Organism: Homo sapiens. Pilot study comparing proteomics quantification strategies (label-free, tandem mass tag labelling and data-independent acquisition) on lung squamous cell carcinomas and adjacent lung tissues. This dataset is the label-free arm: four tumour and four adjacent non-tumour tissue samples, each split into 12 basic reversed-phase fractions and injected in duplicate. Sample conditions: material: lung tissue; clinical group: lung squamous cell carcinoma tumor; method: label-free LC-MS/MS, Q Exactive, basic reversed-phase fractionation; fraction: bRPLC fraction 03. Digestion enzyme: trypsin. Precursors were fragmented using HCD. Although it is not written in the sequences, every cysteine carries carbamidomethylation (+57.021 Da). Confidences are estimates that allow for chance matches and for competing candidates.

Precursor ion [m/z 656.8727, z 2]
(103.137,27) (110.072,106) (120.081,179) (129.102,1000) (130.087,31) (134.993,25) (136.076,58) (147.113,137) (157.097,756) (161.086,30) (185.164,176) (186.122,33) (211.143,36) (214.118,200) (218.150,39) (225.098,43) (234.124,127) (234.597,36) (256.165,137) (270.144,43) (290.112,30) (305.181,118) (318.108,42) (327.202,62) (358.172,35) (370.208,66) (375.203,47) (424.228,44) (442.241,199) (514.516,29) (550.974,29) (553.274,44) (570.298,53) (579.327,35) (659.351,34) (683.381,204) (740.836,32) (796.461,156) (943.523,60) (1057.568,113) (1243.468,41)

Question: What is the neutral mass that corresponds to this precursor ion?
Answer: The calculation (m/z − 1.00728) × 2 returns 1311.731 Da.

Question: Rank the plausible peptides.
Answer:
* [+43.0058]-IVNFLLQHSAK 99%

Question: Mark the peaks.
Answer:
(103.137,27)[unknown] (110.072,106)[imm H] (120.081,179)[imm F] (129.102,1000)[a1] (130.087,31)[y1-17] (134.993,25)[unknown] (136.076,58)[unknown] (147.113,137)[y1] (157.097,756)[b1] (161.086,30)[unknown] (185.164,176)[unknown] (186.122,33)[int. VN-28] (211.143,36)[unknown] (214.118,200)[int. VN] (218.150,39)[y2] (225.098,43)[int. HS] (234.124,127)[unknown] (234.597,36)[unknown] (256.165,137)[b2] (270.144,43)[unknown] (290.112,30)[unknown] (305.181,118)[y3] (318.108,42)[unknown] (327.202,62)[unknown] (358.172,35)[unknown] (370.208,66)[b3] (375.203,47)[int. NFL] (424.228,44)[y4-18] (442.241,199)[y4] (514.516,29)[unknown] (550.974,29)[unknown] (553.274,44)[y5-17] (570.298,53)[y5] (579.327,35)[unknown] (659.351,34)[unknown] (683.381,204)[y6] (740.836,32)[unknown] (796.461,156)[y7] (943.523,60)[y8] (1057.568,113)[y9] (1243.468,41)[unknown]

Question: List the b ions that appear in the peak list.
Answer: b1, b2 and b3.